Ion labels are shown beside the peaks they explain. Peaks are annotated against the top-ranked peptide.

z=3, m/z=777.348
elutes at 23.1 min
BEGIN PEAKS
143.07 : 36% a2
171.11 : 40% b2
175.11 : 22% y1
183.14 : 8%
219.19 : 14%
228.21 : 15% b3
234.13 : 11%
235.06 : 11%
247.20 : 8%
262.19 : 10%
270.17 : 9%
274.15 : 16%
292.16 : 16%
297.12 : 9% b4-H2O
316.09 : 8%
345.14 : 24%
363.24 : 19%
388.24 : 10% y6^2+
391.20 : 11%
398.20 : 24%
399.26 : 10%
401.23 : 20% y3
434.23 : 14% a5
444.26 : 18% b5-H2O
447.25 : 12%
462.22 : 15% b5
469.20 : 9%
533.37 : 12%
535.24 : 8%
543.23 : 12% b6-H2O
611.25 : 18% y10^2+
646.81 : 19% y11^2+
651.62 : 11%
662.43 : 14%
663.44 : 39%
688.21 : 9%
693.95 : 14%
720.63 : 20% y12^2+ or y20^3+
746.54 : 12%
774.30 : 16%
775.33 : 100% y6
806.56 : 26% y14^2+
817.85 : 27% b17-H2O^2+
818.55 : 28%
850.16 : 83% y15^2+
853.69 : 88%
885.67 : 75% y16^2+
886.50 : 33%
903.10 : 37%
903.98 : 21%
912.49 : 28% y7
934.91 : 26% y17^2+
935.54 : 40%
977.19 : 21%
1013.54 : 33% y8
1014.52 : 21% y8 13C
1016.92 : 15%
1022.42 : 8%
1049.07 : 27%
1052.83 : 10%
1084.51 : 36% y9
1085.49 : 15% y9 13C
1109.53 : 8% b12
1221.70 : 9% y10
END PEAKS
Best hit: VAGSM[Oxidation]VASGDM[Oxidation]AHATHPNYPER (prob. 0.99)
Mods: oxidation on M5 and oxidation on M11
Share of listed intensity explained: 52%
Source protein: Probable M18 family aminopeptidase 2 (apeB, I7FLC6)
Measured neutral mass: 2329.022 Da

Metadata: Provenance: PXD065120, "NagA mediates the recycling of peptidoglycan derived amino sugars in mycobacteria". The biological material was derived from Mycolicibacterium smegmatis. Sample conditions: material: whole cells; medium: Middlebrook 7H9; time: mid-exponential phase (OD600 0.8); genotype: nagA deletion mutant. The protease here was trypsin. Run on Orbitrap Fusion. Fragment masses are of low resolution, good to about 0.5 m/z.